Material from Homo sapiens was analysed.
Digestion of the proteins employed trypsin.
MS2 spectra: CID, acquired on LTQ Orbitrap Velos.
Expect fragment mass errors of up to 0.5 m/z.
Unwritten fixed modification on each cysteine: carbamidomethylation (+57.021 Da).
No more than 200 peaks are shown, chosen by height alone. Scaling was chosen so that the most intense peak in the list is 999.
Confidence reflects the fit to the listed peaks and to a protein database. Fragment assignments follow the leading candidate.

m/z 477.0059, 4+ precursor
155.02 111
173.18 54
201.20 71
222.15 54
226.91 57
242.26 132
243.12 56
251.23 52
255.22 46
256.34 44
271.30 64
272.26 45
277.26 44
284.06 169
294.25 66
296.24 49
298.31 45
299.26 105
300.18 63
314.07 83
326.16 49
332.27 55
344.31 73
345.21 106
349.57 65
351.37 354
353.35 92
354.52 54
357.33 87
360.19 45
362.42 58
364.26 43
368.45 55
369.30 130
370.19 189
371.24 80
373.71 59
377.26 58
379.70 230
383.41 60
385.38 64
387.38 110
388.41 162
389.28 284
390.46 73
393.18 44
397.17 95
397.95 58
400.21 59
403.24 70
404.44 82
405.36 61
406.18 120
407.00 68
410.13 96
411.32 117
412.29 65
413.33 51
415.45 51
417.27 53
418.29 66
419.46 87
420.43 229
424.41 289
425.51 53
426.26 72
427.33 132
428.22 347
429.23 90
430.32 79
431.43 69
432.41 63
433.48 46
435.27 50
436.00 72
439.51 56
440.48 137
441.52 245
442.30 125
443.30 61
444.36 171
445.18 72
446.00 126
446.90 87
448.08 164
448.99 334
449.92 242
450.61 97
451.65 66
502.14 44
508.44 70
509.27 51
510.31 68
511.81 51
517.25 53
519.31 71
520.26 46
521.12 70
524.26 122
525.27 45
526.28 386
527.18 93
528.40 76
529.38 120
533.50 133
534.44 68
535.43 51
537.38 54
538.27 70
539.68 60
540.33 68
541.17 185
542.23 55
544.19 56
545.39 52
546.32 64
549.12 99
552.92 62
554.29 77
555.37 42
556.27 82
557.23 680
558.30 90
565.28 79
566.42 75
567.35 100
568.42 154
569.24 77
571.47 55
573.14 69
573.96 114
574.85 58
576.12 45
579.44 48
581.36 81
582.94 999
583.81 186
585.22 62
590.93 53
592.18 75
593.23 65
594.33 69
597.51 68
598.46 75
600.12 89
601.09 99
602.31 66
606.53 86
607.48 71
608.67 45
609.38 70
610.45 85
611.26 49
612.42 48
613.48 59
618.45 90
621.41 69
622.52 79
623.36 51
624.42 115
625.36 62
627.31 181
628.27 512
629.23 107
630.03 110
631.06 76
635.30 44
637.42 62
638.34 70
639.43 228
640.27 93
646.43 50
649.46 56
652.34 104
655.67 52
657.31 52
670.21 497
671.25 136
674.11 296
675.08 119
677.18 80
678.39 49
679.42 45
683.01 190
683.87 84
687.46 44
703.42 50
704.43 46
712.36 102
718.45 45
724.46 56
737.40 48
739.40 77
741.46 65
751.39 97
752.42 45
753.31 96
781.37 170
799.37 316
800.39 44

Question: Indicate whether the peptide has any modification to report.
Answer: Yes, the following: a heavy SILAC label on R17.

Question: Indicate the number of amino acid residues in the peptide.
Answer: 17 residues.

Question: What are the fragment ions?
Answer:
299.26,y2
428.22,y3
541.17,y4
628.27,y5
799.37,y14 2+
420.43,b8 2+
526.28,b10 2+
351.37,b10 3+
582.94,b11 2+
639.43,b12 2+
683.01,b13 2+
429.23,y3 M+1
542.23,y4 M+1
629.23,y5 M+1

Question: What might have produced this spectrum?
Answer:
* LHGHVSAHPDILSLENR[+10.0083] [99%]

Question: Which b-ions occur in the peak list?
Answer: b8, b10, b11, b12 and b13.

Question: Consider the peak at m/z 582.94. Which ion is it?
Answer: What appears at m/z 582.94 is b11 2+, namely the first 11 residues (LHGHVSAHPDI), charge 2+.

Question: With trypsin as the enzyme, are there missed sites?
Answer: There are none.

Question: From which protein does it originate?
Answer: Telomerase protein component 1 (TEP1, Q99973), residues 4 to 20.